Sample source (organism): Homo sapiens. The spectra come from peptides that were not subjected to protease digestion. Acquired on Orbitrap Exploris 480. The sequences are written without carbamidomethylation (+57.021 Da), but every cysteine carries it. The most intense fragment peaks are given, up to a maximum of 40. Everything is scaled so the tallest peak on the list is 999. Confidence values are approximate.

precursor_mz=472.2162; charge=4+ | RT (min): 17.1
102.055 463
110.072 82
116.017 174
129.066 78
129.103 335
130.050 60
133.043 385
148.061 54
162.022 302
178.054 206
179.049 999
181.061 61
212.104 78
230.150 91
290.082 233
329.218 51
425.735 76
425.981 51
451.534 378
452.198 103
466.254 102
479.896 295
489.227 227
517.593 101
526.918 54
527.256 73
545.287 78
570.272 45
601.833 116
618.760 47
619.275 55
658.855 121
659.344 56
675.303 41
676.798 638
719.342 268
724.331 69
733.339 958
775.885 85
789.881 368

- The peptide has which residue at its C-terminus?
  Residue: cysteine (C).

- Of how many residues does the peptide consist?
  Residue count: 15.

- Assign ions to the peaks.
  m/z 179.049: y1
m/z 230.150: b2
m/z 329.218: b3
m/z 676.798: b11²⁺
m/z 451.534: b11³⁺
m/z 733.339: b12²⁺
m/z 489.227: b12³⁺
m/z 789.881: b13²⁺
m/z 526.918: b13³⁺
m/z 290.082: y2-H2O
m/z 724.331: b12-H2O²⁺
m/z 102.055: immonium E
m/z 110.072: immonium H
m/z 133.043: immonium C(cam)
m/z 527.256: b13³⁺ M+1

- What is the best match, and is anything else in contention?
  TKVHKECCHGDLLEC (very high)

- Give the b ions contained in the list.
  b2, b3, b11, b12 and b13.